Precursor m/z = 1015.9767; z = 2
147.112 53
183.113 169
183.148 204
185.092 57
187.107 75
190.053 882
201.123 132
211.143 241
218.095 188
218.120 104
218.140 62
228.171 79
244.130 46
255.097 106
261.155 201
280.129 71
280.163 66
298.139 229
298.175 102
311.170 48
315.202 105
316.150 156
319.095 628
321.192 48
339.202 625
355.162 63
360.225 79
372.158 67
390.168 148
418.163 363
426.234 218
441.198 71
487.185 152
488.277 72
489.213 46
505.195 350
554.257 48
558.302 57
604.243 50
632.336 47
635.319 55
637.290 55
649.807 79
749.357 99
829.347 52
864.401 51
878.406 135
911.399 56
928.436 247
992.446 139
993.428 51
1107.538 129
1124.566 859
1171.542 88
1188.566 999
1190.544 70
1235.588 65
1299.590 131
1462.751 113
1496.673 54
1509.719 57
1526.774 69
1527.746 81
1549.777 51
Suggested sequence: [Acetyl]-M[Oxidation]EVSPLQPVNENM[Oxidation]QVNK 0.99
Modified residues: acetylation on the N-terminus, oxidation on M1 and oxidation on M13 | Molecular formula: C84H139N23O31S2 | Calculated mass: 2029.9449 Da | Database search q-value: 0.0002 | Measured neutral mass: 2029.939 Da | Order not fixed by the main ion series: P5-Q7, P8-V9
Ions assigned: 147.112 (y1), 183.148 (internal-PL-CO), 185.092 (internal-SP), 187.107 (internal-VS), 190.053 (b1), 211.143 (internal-PL), 244.130 (y2-NH3), 255.097 (b2-CH4SO), 261.155 (y2), 280.163 (internal-SPL-H2O), 298.139 (internal-EVS-H2O), 298.175 (internal-SPL), 311.170 (internal-PVN), 316.150 (internal-EVS), 319.095 (b2), 339.202 (internal-PLQ), 360.225 (y3), 390.168 (a3), 418.163 (b3), 426.234 (internal-SPLQ), 441.198 (b4-CH4SO), 487.185 (b4-H2O), 488.277 (y4), 489.213 (internal-NM[Oxidation]QV), 505.195 (b4), 554.257 (internal-PVNEN), 635.319 (y5), 649.807 (y11-H2O++), 749.357 (y6), 878.406 (y7), 992.446 (y8), 1124.566 (y10-CH4SO), 1171.542 (y10-NH3), 1188.566 (y10), 1299.590 (y11-NH3), 1462.751 (y13-CH4SO), 1509.719 (y13-NH3), 1526.774 (y13)

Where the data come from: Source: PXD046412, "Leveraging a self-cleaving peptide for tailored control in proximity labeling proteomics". The analysed material came from Homo sapiens. The sample: material: cells; extract: streptavidin pull-down of biotinylated proteins. The protease here was trypsin. The data come from Q Exactive HF. The software merged each recognised isotope cluster into one peak at charge 1.